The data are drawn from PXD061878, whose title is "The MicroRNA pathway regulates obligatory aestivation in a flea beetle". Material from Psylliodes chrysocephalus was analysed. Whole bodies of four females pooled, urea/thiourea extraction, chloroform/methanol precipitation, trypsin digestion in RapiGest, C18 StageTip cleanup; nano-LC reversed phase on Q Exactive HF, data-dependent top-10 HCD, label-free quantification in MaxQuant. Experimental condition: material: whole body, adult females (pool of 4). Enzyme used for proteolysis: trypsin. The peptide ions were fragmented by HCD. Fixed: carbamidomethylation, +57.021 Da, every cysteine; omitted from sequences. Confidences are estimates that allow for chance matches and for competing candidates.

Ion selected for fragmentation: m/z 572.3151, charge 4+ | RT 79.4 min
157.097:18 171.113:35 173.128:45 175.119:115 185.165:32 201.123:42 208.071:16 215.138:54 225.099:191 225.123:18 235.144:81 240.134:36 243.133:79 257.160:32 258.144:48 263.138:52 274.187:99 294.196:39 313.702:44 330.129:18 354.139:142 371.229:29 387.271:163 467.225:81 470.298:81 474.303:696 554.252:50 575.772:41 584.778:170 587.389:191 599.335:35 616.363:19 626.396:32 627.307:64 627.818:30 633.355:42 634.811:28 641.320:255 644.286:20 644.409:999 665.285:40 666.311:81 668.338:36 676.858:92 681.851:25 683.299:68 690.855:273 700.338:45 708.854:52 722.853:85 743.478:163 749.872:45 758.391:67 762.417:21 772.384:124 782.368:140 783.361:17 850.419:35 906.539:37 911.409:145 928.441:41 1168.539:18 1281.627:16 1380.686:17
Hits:
#1 SHELSEVEKELVYVGLSLVR | 99%
Mods: none
Formula: C102H168N26O33
Calculated monoisotopic mass: 2285.2267 Da
Error: +2.0 ppm
Share of listed intensity explained: 84%
Protein match: Apolipophorin (PSYICH_LOCUS3168, A0A9P0CET2)
Organism: Psylliodes chrysocephalus
Measured neutral mass: 2285.231 Da
Fragment matches: 157.097 [int. VG], 171.113 [int. GL], 173.128 [int. LS-CO], 175.119 [y1], 201.123 [int. LS], 215.138 [int. EL-CO], 225.099 [b2], 225.123 [int. EL-H2O], 235.144 [int. VY-CO], 240.134 [int. EK-H2O], 243.133 [int. EL], 257.160 [y2-NH3], 258.144 [int. EK], 263.138 [int. VY], 274.187 [y2], 294.196 [y5++], 313.702 [y6-H2O++], 354.139 [b3], 371.229 [int. KEL], 387.271 [y3], 467.225 [b4], 470.298 [int. KELV], 474.303 [y4], 554.252 [b5], 575.772 [b10-H2O++], 584.778 [b10++], 587.389 [y5], 626.396 [y6-H2O], 641.320 [b11++], 644.409 [y6], 665.285 [b6-H2O], 681.851 [b12-H2O++], 683.299 [b6], 690.855 [b12++], 743.478 [y7], 772.384 [b13++], 782.368 [b7], 906.539 [y8], 911.409 [b8], 1168.539 [b10], 1281.627 [b11]